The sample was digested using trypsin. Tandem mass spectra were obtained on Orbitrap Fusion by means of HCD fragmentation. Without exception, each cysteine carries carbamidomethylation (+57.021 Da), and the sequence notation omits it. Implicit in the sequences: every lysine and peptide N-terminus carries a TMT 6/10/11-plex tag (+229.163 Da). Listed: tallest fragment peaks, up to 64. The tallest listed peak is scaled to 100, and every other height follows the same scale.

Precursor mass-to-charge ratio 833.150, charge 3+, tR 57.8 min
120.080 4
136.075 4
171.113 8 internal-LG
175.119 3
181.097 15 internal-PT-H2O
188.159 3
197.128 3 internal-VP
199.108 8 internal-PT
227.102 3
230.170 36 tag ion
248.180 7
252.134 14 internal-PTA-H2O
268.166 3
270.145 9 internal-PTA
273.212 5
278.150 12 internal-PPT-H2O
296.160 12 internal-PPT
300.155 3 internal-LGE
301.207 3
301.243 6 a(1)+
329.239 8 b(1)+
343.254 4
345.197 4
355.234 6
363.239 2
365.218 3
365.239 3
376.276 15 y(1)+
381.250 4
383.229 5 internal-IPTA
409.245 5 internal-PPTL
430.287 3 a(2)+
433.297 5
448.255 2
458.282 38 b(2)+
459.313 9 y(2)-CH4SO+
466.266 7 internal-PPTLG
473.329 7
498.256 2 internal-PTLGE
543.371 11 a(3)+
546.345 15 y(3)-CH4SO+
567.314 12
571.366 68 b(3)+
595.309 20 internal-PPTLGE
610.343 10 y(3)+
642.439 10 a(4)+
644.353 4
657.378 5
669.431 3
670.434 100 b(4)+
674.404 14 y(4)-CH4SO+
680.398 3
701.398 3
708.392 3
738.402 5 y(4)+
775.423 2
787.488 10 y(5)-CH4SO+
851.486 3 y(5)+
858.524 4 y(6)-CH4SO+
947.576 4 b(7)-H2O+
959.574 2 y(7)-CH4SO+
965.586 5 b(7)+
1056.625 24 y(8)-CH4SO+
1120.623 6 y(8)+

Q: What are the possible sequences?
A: VELVPPTLGEIPTAIQSM(ox)K
ID confidence: 99%